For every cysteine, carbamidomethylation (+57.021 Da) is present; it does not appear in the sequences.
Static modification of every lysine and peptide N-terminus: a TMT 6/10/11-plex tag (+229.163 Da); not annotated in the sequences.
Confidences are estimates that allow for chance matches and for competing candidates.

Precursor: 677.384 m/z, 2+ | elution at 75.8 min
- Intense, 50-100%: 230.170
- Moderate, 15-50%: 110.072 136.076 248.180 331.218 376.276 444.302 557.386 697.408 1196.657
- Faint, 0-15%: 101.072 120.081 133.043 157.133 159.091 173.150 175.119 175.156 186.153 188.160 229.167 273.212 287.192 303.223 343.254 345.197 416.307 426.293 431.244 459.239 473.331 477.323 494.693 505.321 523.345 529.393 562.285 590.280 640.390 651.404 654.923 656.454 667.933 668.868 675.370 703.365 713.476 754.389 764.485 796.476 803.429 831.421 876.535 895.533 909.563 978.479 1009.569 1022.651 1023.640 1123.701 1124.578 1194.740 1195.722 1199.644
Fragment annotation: {"y1 +K": 376.276, "y2 +F": 523.345, "y3 +Q": 651.404, "y4 +L": 764.485, "y5 +M": 895.533, "y6 +N": 1009.569, "b1 +D": 345.197, "b2 +N": 459.239, "b3 +M": 590.280, "b4 +L": 703.365, "b5 +Q": 831.421, "a2": 431.244, "a3": 562.285, "a4": 675.370, "a5": 803.429, "prec-NH3 2+": 668.868, "Q immonium": 101.072, "F immonium": 120.081, "tag ion": 230.170}
Peptide call: DNMLQFK (0.99)
Modifications: only the fixed ones
Monoisotopic mass: 1352.7528 Da
Explained intensity: 41%
Taxon: Bos taurus

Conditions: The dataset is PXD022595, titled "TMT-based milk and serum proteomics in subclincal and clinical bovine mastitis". Sample source (organism): Bos taurus. The sample was digested using trypsin. Instrument = Q Exactive.